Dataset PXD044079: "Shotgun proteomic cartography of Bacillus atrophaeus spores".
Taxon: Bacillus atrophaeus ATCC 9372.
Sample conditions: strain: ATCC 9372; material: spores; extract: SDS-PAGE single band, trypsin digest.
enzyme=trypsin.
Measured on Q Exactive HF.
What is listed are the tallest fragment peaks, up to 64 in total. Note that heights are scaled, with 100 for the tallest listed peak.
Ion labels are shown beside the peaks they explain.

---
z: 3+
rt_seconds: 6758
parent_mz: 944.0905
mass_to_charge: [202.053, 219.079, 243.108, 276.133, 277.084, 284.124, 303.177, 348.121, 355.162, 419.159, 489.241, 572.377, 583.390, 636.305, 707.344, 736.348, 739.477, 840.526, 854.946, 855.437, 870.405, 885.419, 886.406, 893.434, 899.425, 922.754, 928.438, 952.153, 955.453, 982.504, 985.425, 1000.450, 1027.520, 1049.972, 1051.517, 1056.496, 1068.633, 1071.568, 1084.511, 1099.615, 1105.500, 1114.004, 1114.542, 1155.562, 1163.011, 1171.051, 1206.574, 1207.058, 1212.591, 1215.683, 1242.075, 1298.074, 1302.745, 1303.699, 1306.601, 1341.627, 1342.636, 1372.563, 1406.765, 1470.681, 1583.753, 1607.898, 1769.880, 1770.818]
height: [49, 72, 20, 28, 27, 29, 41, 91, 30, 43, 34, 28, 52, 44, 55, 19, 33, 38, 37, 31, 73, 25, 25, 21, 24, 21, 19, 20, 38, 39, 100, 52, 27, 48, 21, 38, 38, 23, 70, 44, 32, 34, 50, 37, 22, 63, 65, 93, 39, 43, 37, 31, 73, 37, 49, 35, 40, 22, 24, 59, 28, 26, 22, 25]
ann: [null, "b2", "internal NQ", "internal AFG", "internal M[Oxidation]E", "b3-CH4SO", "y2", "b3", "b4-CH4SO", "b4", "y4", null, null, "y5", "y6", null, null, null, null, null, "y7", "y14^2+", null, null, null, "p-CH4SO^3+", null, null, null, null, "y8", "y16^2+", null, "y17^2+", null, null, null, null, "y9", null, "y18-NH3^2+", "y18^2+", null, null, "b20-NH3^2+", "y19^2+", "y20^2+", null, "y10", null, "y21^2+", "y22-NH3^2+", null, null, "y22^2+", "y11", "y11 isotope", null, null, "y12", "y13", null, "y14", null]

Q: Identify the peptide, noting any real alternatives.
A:
#1 AM[Oxidation]EAANQVDDWIEEKVDYAFGEQR | very high, 99%
Another precursor seems to contribute: TGGGVDVSFEVTGVPVVLR, 2+, precursor 944.52. Ions: 583.39 -> y5 | 739.48 -> y7 | 840.53 -> y8 | 1068.63 -> y10